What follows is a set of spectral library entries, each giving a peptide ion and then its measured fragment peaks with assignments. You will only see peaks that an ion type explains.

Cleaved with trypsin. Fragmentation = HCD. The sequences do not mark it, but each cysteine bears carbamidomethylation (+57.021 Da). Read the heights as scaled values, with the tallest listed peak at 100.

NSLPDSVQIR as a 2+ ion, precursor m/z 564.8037
84.045 11 Q-17 immonium
86.097 100 L/I immonium
87.056 6 a1
88.040 4 D immonium
101.071 16 Q immonium
173.128 35 internal SL-28
174.087 9 a2
175.119 11 y1
183.113 3 internal SL-18
184.071 6 b2-18
200.139 5 internal VQ-28
201.123 8 internal SL
202.082 20 b2
213.087 4 internal PD
228.134 4 internal VQ
242.150 3 internal QI
297.155 11 b3-18
298.136 3 b3-17
315.166 15 b3
407.724 11 y7^2
602.362 13 y5
717.387 6 y6
814.440 56 y7
ID confidence: very high, 99%